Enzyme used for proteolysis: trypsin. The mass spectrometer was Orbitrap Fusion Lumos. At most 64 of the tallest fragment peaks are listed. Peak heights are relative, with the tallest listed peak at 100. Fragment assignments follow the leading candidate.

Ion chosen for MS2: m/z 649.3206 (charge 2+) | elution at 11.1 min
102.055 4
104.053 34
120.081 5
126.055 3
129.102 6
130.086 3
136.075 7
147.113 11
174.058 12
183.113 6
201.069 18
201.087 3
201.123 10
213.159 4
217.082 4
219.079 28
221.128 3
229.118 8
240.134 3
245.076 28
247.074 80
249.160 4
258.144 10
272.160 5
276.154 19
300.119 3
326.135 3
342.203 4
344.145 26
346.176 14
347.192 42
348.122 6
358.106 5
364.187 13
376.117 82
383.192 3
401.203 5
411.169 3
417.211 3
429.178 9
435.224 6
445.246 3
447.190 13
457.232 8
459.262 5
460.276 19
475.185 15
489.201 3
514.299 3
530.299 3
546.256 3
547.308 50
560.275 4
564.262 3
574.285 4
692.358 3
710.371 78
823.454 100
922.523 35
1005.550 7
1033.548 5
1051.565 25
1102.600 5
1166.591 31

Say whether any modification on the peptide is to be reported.
None to report.

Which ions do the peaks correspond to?
147.113	y1
276.154	y2
347.192	y3
460.276	y4
547.308	y5
710.371	y6
823.454	y7
922.523	y8
1051.565	y9
1166.591	y10
247.074	b2
376.117	b3
475.185	b4
129.102	y1-H2O
130.086	y1-NH3
258.144	y2-H2O
692.358	y6-H2O
1033.548	y9-H2O
358.106	b3-H2O
219.079	a2
348.122	a3
447.190	a4
183.113	int. SI-H2O
201.087	int. AE
201.123	int. SI
213.159	int. VL
217.082	int. DE-CO
229.118	int. EV
245.076	int. DE
272.160	int. SIA
326.135	int. DEV-H2O
342.203	int. EVL
344.145	int. DEV
346.176	int. LYS-H2O
364.187	int. LYS
401.203	int. SIAE
435.224	int. YSIA
457.232	int. DEVL
102.055	imm(E)
104.053	imm(M)
136.075	imm(Y)

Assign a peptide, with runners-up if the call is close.
MDEVLYSIAEK, probability 99%

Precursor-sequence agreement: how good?
Against the calculated m/z of 649.3209, the error is -0.4 ppm.

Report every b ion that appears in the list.
b2, b3 and b4.

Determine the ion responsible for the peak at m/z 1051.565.
The ion y9 accounts for m/z 1051.565: the last 9 residues (EVLYSIAEK), charge 1+.